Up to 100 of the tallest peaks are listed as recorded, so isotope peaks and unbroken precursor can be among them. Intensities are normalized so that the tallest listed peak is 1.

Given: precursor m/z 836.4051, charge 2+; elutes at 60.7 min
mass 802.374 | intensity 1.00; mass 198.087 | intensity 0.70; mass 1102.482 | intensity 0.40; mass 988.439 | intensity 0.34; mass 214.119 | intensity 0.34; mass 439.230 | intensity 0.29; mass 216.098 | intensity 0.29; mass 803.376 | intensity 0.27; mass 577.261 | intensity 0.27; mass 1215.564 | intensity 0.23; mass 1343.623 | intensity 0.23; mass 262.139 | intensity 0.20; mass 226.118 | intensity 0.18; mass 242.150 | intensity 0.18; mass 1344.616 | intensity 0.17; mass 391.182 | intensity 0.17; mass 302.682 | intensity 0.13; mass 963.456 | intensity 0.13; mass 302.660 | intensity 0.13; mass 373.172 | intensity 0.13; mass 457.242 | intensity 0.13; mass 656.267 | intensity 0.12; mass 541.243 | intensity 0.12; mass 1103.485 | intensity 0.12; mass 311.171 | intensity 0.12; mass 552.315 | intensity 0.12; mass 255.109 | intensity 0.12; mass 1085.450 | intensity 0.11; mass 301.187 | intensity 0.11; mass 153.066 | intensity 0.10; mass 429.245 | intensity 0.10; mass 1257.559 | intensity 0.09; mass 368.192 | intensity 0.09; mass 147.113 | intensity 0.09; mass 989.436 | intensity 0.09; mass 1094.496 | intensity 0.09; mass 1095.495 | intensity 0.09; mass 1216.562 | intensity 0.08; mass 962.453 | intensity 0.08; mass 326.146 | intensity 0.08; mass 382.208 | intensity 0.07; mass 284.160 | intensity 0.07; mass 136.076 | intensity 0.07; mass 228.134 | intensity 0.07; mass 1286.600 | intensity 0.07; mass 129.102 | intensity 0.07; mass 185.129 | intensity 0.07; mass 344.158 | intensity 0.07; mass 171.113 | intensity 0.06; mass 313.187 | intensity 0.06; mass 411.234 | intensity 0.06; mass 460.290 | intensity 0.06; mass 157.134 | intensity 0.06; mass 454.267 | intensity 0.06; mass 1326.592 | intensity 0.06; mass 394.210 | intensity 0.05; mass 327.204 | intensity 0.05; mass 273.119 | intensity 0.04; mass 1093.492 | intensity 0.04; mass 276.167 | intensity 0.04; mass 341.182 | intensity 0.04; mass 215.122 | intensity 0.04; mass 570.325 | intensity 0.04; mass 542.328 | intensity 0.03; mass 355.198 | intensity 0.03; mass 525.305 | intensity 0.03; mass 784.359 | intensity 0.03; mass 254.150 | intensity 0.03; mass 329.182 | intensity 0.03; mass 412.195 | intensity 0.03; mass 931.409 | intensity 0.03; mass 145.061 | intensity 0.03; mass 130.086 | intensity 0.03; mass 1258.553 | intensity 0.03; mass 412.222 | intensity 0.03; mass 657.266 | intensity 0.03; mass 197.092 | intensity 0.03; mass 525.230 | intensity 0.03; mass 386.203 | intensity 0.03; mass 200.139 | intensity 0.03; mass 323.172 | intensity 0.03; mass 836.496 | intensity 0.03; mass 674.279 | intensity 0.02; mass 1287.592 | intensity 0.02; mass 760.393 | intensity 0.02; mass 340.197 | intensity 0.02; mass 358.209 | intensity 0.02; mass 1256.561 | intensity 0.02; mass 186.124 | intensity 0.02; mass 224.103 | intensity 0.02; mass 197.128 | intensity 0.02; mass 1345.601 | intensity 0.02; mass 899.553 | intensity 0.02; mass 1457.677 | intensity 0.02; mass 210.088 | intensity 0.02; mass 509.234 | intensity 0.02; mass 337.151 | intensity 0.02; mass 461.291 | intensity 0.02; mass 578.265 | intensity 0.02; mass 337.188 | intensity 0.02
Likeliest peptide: GSALGALNGEPQWEDK (high, 99%)
Modifications: none | Elemental formula: C72H110N20O26 | Theoretical neutral mass: 1670.7900 Da | Precursor mass error: +3.4 ppm | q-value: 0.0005 | Precursor neutral mass: 1670.796 Da | Order not fixed by the main ion series: G1-S2, P11-Q12
Fragment assignments:
- 129.10: y1-H2O
- 130.09: y1-NH3
- 145.06: b2
- 147.11: y1
- 157.13: int(AL-CO)
- 171.11: int(LG)
- 185.13: int(AL)
- 198.09: b3-H2O
- 200.14: int(LN-CO)
- 216.10: b3
- 226.12: int(PQ)
- 228.13: int(LN)
- 242.15: int(ALG)
- 262.14: y2
- 301.19: a4
- 311.17: b4-H2O
- 313.19: int(ALGA)
- 329.18: b4
- 358.21: a5
- 368.19: b5-H2O
- 373.17: y3-H2O
- 386.20: b5
- 391.18: y3
- 412.20: int(PQW)
- 429.25: a6
- 439.23: b6-H2O
- 457.24: b6
- 541.24: int(EPQW)
- 542.33: a7
- 552.32: b7-H2O
- 570.33: b7
- 577.26: y4
- 578.27: y4 isotope
- 656.27: int(PQWED)
- 657.27: int(PQWED) isotope
- 784.36: y6-H2O
- 802.37: y6
- 803.38: y6 isotope
- 931.41: y7
- 988.44: y8
- 989.44: y8 isotope
- 1085.45: y9-NH3
- 1102.48: y9
- 1103.49: y9 isotope
- 1215.56: y10
- 1216.56: y10 isotope
- 1286.60: y11
- 1326.59: y12-NH3
- 1343.62: y12
- 1344.62: y12 isotope

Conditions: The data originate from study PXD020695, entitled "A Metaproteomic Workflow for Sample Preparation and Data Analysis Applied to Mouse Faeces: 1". Methodological study of metaproteomics on mouse faeces, assessing sample preparation (with or without low speed centrifugation to remove debris) and data analysis strategies such as metagenome-derived versus single-organism databases and one- versus two-step searches. Metaproteome results are compared with metagenome taxonomy and function. The sample: organism: mouse gut metagenome; material: faeces. Protein digestion was performed with trypsin. Precursors were fragmented using HCD; instrument: Q Exactive HF.